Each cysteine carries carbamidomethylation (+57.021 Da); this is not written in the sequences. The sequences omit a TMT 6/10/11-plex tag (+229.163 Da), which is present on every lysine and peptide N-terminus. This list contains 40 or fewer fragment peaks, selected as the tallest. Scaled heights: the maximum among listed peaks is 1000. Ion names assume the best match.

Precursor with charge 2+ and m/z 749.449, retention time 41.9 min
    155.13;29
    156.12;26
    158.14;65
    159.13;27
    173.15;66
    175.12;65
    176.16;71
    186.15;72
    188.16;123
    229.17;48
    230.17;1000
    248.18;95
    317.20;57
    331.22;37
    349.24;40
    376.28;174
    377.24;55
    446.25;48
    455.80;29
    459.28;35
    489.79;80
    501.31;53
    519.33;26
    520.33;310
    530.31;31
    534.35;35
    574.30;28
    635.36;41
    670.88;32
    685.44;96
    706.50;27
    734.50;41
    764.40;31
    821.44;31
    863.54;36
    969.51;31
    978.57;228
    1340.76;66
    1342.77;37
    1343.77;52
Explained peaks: y_1 +K = 376.28; y_3 +GS = 520.33; y_4 +D = 635.36; y_5 +E = 764.40; b_2 +KF = 734.50; b_3 +E = 863.54; b_4 +D = 978.57; b_4^2 = 489.79; a_2 = 706.50; tag ion = 230.17
Matches:
  KFEDGSK [probable]
PTMs: only the fixed ones
Elemental formula: C59[13C]12H115N12[15N]3O19
Monoisotopic mass: 1496.8807 Da
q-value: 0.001
Observed mass: 1496.883 Da
Order not shown by the fragments: K1-F2, G5-S6

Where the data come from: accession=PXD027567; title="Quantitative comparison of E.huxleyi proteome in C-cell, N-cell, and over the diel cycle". Organism of origin: Emiliania huxleyi. Digestion protease: trypsin. The peptide ions were fragmented by HCD; the mass spectrometer was Q Exactive HF.